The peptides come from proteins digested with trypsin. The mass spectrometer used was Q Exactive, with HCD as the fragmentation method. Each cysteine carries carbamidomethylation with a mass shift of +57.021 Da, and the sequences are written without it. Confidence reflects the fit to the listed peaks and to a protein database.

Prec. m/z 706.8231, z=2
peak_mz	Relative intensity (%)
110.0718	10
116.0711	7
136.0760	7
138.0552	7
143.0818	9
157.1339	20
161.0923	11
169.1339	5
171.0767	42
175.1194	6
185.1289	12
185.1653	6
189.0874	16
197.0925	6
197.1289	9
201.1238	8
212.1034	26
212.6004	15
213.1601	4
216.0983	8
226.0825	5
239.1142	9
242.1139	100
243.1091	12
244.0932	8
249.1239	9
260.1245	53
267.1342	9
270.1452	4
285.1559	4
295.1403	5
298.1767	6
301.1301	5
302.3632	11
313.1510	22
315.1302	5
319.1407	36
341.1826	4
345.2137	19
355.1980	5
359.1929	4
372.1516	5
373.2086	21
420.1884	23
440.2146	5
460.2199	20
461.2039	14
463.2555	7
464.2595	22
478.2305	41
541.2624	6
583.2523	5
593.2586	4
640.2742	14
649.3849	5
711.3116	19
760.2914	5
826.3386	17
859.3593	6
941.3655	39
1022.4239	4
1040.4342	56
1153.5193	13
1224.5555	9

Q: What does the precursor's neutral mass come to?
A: 1411.632 Da. Working: subtract the proton mass 1.00728 from the m/z, then multiply by 2.

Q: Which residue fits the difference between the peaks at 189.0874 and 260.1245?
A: That is a gap of 71.0371, so it matches alanine (A) (residue mass 71.0371).

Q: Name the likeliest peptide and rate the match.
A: STAIVDDAGYTHY
Estimated probability: 99%

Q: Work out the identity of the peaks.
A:
110.0718  immonium H
136.0760  immonium Y
157.1339  int AI-CO
161.0923  a2
171.0767  b2-H2O
185.1289  int AI
185.1653  int IV-CO
189.0874  b2
213.1601  int IV
239.1142  int TH
242.1139  b3-H2O
244.0932  int DAG
260.1245  b3
301.1301  y2-H2O
319.1407  y2
345.2137  a4
355.1980  b4-H2O
373.2086  b4
420.1884  y3
583.2523  y4
640.2742  y5
711.3116  y6
826.3386  y7
941.3655  y8
1022.4239  y9-H2O
1040.4342  y9
1153.5193  y10
1224.5555  y11

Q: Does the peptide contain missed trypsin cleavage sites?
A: None.

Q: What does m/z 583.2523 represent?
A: At m/z 583.2523 the ion is y4, which denotes the last 4 residues (YTHY), charge 1+.

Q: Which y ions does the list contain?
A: y2, y3, y4, y5, y6, y7, y8, y9, y10 and y11.

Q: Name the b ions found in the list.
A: b2, b3 and b4.